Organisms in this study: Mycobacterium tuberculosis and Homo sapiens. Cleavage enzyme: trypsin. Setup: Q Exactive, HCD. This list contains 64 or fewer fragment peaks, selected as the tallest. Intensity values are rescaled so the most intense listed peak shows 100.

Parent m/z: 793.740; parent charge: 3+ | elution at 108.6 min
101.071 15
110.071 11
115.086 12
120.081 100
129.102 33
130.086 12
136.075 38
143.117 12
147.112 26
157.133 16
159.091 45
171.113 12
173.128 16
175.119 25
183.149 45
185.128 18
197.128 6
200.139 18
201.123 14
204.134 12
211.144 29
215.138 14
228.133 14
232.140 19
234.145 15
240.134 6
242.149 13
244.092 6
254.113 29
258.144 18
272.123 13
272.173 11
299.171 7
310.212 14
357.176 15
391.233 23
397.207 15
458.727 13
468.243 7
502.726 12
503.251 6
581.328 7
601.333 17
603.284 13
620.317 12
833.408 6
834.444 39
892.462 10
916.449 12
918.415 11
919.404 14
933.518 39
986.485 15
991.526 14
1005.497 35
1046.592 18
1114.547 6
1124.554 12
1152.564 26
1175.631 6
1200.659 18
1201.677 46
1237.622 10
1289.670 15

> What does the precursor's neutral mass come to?
2378.198 Da = 3 × (m/z − 1.00728).

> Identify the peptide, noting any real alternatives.
TGREEFLTAFLQNYQLAYSK
Reliability: 0.90

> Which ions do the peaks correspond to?
imm. F 120.081, imm. Y 136.075, b9 1005.497, y1-H2O 129.102, y1 147.112, b10 1152.564, y3 397.207, y2 234.145, y8 986.485, imm. Q 101.071, b8-H2O++ 458.727, b8-H2O 916.449, y1-NH3 130.086, y5 581.328, y4 468.243, b9++ 503.251, b7 833.408, y9 1114.547